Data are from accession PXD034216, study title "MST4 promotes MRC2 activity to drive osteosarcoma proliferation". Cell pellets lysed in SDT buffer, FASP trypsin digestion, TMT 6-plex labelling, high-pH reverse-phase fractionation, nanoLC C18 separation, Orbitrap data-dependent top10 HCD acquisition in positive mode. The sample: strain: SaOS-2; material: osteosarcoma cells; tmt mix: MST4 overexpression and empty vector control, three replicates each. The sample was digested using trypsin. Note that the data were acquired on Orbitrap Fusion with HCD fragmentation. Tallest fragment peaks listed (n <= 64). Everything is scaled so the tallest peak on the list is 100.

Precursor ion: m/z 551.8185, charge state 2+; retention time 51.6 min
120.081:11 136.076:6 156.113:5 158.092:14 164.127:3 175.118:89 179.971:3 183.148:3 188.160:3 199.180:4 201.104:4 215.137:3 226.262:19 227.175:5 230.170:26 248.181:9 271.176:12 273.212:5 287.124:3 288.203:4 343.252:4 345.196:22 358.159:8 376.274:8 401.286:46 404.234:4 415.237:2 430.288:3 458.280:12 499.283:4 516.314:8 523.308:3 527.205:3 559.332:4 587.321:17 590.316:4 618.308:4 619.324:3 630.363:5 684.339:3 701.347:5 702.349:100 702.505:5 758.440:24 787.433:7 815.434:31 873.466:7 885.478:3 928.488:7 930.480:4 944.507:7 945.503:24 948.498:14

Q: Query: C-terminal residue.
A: It is arginine (R).

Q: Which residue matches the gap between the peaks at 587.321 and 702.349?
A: For a gap of 115.028, the match is aspartate (D), with residue mass 115.027.

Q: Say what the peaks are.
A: 158.09: y1-NH3; 175.12: y1; 199.18: int. LL-CO; 227.18: int. LL; 230.17: tag ion; 271.18: y2-NH3; 288.20: y2; 345.20: b1; 358.16: int. LED; 401.29: y3; 430.29: a2; 458.28: b2; 499.28: y4-NH3; 516.31: y4; 559.33: a3; 587.32: b3; 684.34: b4-H2O; 702.35: b4; 758.44: y6; 787.43: a5; 815.43: b5

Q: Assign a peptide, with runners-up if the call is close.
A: (+229.16)-DLEDLLR [0.99]

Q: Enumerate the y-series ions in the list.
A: y1, y2, y3, y4 and y6.

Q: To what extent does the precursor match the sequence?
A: Compared with the calculated m/z (551.8189), the error amounts to -0.8 ppm.

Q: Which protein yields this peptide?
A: Zinc finger and SCAN domain-containing protein 5A (ZSCAN5A, Q9BUG6), residues 114 to 120 (shared; other genes: 3).